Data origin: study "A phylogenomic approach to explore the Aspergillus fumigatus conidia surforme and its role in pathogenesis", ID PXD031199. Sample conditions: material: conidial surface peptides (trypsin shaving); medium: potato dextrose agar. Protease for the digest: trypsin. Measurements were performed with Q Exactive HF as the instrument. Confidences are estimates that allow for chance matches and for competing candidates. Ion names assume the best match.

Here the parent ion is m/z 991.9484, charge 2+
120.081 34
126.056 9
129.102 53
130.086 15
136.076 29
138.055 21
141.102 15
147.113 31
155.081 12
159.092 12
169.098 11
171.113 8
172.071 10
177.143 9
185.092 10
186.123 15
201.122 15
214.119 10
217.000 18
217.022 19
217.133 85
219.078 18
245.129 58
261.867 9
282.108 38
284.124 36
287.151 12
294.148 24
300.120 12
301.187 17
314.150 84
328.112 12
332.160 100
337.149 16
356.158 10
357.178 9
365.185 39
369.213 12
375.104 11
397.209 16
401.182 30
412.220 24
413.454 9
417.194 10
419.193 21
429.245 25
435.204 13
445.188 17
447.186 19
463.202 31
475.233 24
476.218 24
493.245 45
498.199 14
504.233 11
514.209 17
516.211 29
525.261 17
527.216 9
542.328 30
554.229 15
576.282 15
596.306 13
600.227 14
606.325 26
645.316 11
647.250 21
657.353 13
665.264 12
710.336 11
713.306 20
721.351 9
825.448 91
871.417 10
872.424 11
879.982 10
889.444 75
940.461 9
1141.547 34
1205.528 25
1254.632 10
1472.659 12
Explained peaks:
147.113 → y1
294.148 → y2
365.185 → y3
493.245 → y4
606.325 → y5
721.351 → y6
889.444 → y8
1205.528 → y11
300.120 → b3
447.186 → b4
665.264 → b6
129.102 → y1-H2O
130.086 → y1-NH3
301.187 → y3-CH4SO
429.245 → y4-CH4SO
475.233 → y4-H2O
476.218 → y4-NH3
542.328 → y5-CH4SO
657.353 → y6-CH4SO
825.448 → y8-CH4SO
872.424 → y8-NH3
1141.547 → y11-CH4SO
1254.632 → y12-CH4SO
282.108 → b3-H2O
516.211 → b5-H2O
647.250 → b6-H2O
419.193 → a4
284.124 → int DPA
314.150 → int SPF-H2O
332.160 → int SPF
357.178 → int DIQ
397.209 → int PADI
463.202 → int PFSM
576.282 → int PFSMI
596.306 → int PADIQA
120.081 → immonium F
Proposed peptide: DSPFSMISNDPADIQAM[Oxidation]K
Assignment confidence: 99%
Mods: oxidation on M17
Chemical formula: C83H131N21O31S2
Intensity explained: 60%
Residues whose order the peaks leave open: D1-P3, S5-M6, S8-D10, P11-A12